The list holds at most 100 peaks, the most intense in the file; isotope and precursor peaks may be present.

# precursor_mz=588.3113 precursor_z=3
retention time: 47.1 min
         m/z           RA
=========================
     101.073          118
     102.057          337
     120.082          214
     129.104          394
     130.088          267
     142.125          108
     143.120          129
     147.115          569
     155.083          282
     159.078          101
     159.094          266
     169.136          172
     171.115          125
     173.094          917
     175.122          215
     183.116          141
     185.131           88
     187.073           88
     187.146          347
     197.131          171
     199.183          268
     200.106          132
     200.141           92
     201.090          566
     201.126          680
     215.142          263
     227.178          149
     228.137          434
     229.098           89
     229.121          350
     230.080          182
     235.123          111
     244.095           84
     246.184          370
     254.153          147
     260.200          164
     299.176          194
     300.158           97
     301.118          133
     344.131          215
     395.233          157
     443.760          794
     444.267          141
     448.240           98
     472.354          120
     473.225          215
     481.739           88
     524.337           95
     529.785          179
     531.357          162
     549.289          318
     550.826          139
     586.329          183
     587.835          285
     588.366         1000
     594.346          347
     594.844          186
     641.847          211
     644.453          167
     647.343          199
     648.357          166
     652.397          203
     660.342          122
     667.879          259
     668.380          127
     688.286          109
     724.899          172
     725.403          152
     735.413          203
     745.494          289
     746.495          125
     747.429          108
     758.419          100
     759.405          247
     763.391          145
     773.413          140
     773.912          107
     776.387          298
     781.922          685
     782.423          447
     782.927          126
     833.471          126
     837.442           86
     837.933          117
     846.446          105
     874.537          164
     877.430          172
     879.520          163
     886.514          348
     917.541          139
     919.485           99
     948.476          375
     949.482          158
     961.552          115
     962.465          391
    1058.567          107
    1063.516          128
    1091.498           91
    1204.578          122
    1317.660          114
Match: AENNFSLDREDLIVK (confident)
Calculated monoisotopic mass: 1761.8897 Da | Matched intensity: 31% | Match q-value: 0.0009 | Protein: Large ribosomal subunit protein uL22 (rplV, A0AB35G097) | Residues: 63-77 | Order not fixed by the main ion series: L7-D11
Labelled peaks:
  147.115 y1
  246.184 y2
  472.354 y4
  550.826 y9(2+)
  594.346 y10(2+)
  667.879 y11(2+)
  724.899 y12(2+)
  781.922 y13(2+)
  846.446 y14(2+)
  201.090 b2
  129.104 y1-H2O
  130.088 y1-NH3
  773.413 y13-NH3(2+)
  837.442 y14-H2O(2+)
  837.933 y14-NH3(2+)
  173.094 a2
  102.057 imm E
  120.082 imm F
  594.844 y10(2+) isotope
  668.380 y11(2+) isotope
  725.403 y12(2+) isotope
  773.912 y13-NH3(2+) isotope
  782.423 y13(2+) isotope
  782.927 y13(2+) 2nd isotope

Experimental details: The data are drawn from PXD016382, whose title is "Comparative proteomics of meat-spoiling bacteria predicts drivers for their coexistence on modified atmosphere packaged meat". Sample conditions: material: bacterial cells; medium: meat simulation medium; time: exponential growth phase. The peptides result from digestion with trypsin. Mass spectrometer Q Exactive HF-X, fragmentation HCD.